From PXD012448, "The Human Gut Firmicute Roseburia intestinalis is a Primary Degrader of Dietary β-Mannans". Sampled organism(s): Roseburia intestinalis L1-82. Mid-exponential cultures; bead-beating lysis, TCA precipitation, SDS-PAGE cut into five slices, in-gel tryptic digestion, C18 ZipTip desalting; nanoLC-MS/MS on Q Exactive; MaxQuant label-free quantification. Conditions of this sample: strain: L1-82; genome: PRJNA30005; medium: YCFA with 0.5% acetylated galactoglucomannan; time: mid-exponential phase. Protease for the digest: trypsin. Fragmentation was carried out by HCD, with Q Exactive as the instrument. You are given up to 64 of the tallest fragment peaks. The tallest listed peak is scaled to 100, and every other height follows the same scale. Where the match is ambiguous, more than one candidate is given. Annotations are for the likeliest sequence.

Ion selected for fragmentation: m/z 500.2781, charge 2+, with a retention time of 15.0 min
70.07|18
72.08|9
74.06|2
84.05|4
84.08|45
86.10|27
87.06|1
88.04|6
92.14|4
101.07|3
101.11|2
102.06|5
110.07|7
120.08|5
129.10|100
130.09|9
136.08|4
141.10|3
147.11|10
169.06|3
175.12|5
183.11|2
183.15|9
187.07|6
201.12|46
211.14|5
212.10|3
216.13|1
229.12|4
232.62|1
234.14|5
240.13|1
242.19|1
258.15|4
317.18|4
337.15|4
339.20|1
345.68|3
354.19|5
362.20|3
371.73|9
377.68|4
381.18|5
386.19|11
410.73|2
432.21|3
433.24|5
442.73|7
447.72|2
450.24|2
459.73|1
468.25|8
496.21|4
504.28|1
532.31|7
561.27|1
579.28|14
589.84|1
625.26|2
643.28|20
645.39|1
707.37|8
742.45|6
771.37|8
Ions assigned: immonium P = 70.07 | immonium V = 72.08 | immonium E-H2O = 84.05 | immonium K-NH3 = 84.08 | immonium L/I = 86.10 | immonium Q = 101.07 | immonium K = 101.11 | a1 = 102.06 | y1-H2O = 129.10 | y1-NH3 = 130.09 | y1 = 147.11 | b2-H2O = 169.06 | b2 = 187.07 | y2-NH3 = 258.15 | b4-H2O = 337.15 | internal GAPL = 339.20 | y3 = 362.20 | y7++ = 371.73 | y4 = 433.24 | b5-H2O = 450.24 | b5 = 468.25 | y5 = 532.31 | y6 = 645.39 | b8-H2O = 707.37 | y7 = 742.45
Peptide call: EGAPLVASQK (firm, 99%)
Chemical formula: C43H74N12O15
Calculated mass: 998.5397 Da
Mass error: +2.0 ppm
Intensity explained: 58%
From protein: Aspartate carbamoyltransferase (pyrB, A0AAQ2UB41)
Position in protein: 105-114
Organism: Roseburia intestinalis
Residues whose order the peaks leave open: E1-G2, S8-Q9
Probable second peptide in the scan: DLKFDM[Oxidation]SK, charge 2, m/z 500.25; its peaks: b2 = 229.12 | y2 = 234.14 | y3 = 381.18 | y4 = 496.21 | b4 = 504.28 | y5 = 643.28 | y6 = 771.37